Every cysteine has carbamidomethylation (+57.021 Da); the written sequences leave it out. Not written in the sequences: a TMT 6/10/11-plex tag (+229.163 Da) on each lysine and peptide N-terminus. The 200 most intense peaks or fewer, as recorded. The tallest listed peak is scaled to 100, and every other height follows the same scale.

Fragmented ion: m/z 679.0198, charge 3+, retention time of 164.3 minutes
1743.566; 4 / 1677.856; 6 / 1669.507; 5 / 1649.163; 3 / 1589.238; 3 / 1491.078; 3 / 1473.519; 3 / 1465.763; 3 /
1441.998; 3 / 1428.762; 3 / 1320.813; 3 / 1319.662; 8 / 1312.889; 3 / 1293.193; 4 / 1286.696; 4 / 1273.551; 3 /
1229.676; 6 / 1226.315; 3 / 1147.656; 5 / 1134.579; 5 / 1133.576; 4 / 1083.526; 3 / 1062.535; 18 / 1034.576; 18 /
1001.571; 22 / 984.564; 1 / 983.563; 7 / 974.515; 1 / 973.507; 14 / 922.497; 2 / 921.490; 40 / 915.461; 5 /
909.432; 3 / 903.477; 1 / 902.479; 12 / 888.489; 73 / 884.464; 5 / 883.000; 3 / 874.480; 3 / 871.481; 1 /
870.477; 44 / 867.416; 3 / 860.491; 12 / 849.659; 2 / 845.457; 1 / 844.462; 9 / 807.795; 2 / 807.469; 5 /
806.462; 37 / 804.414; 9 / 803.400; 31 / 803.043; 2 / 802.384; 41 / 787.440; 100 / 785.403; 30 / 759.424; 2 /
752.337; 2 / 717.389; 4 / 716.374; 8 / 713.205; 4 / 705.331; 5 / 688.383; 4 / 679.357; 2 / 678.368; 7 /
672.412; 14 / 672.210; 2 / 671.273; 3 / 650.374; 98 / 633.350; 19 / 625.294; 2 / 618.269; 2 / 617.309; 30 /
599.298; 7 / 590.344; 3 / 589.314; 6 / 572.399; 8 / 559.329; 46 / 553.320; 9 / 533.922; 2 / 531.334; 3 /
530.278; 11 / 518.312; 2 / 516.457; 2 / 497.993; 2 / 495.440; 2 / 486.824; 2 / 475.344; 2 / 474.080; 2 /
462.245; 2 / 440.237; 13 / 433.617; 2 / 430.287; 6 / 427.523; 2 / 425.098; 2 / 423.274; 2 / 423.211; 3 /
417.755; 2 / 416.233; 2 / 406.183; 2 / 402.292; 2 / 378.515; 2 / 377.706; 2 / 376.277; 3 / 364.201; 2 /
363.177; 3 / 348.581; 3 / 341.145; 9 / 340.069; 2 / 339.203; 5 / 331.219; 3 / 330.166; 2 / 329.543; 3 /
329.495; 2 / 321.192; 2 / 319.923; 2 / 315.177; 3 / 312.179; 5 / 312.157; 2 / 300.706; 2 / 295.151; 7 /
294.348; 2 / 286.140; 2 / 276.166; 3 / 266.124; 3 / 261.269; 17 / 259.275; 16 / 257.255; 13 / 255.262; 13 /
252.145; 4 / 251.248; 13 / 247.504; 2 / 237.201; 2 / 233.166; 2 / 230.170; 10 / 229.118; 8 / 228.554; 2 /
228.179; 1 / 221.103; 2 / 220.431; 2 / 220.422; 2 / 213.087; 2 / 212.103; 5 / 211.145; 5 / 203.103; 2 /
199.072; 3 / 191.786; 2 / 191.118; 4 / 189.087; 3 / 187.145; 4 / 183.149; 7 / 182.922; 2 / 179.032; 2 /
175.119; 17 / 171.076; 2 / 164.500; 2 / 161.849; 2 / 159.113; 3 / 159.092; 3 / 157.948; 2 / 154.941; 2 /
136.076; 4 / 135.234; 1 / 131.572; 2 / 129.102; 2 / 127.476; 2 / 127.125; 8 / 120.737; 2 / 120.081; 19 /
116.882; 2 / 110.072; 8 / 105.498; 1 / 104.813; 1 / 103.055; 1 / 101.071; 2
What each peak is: y1 +R 175.119 | y2 +T 276.166 | y3 +W 462.245 | y5 +NE 705.331 | y6 +P 802.384 | y7 +L 915.461 | y8 +F 1062.535 | y9 +A 1133.576 | y11 +SV 1319.662 | b2 +GE 416.233 | b3 +N 530.278 | b4 +S 617.309 | b5 +V 716.374 | b7 +SV 902.479 | b8 +A 973.507 | b4-H2O 599.298 | b6-H2O 785.403 | b7-H2O 884.464 | a4 589.314 | a5 688.383 | a7 874.480 | int. PNE 341.145 | imm. F 120.081 | imm. W 159.092 | tag ion 230.170 | reporter 127.125 | b7 13C 903.477 | b8 13C 974.515 | y9 13C 1134.579
What it could be:
  GENSVSVAFLPNEWTR [confident, 99%]
Mods: only the fixed ones; Elemental formula: C88[13C]4H140N23[15N]O28; Bond coverage: 12 of 15; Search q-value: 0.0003; Protein: Heparan sulfate proteoglycan 2 (Perlecan) (MGAL_10B082162, A0A8B6H9R0); Protein positions: 1303-1318; Organism: Mytilus galloprovincialis; Neutral mass: 2034.038 Da; Order not fixed by the main ion series: G1-E2, S6-V7, N12-E13
Likely also present: TVELDTLLDGVPIQHR/3 at m/z 679.05, with y2 312.179 | b2 430.287 | y3 440.237 | y4 553.320 | b3 559.329 | y5 650.374 | b4 672.412 | b5 787.440 | y7 806.462 | b6 888.489 | y8 921.490 | b7 1001.571 | y9 1034.576 | y10 1147.656 | b9 1229.676 | b10 1286.696

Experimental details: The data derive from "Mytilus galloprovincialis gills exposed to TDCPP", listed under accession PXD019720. The analysed material came from Mytilus galloprovincialis. Recorded for this sample: run type: fraction series; material: gills; mixed conditions: control, solvent control (acetone) and TDCPP 10 µg/L at 7 and 28 days; extract: high pH reversed-phase peptide fraction; fraction: fraction 5. Enzyme: trypsin. Which instrument? LTQ Orbitrap Elite.